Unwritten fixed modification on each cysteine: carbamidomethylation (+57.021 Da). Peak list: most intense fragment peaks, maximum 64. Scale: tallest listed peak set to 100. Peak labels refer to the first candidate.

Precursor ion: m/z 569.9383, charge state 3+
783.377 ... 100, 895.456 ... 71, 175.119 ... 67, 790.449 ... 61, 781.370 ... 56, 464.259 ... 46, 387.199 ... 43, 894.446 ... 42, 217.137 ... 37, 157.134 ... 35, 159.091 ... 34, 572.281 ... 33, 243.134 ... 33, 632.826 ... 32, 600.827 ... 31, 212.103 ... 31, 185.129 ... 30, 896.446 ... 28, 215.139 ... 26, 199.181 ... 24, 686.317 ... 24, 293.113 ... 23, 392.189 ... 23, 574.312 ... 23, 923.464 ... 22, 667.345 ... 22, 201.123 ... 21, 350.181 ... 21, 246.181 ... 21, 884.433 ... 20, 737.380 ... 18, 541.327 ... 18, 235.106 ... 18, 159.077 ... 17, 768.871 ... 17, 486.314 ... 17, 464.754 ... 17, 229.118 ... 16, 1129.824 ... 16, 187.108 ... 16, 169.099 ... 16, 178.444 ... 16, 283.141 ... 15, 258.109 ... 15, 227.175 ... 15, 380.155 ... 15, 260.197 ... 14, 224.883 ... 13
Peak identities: 783.377 y7+; 175.119 y1+; 387.199 y3+; 157.134 a2+; 572.281 y5+; 185.129 b2+; 686.317 y6+; 392.189 y7++; 884.433 y8+; 283.141 int(PNA)
First choice: IAYEAFETPNANPDR
Conf.: 0.99
Mods: none | Formula: C75H110N20O26 | Calculated monoisotopic mass: 1706.7900 Da | Precursor mass error: +1.8 ppm | Matched intensity: 28% | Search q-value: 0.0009 | From protein: MPN domain-containing protein (aq_1691, O67597) | Location: 38-52 | Species: Aquifex aeolicus | Neutral mass: 1706.793 Da

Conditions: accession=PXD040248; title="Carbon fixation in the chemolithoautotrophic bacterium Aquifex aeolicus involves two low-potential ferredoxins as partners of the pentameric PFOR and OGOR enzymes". Species of origin: Aquifex aeolicus. Sample conditions: strain: VF5; material: cells; medium: SME mineral medium with thiosulfate under H2/CO2; time: late exponential phase; extract: total protein extract (5% SDS), S-Trap digestion. The protein sample was treated with trypsin for digestion. Acquired on Q Exactive with HCD.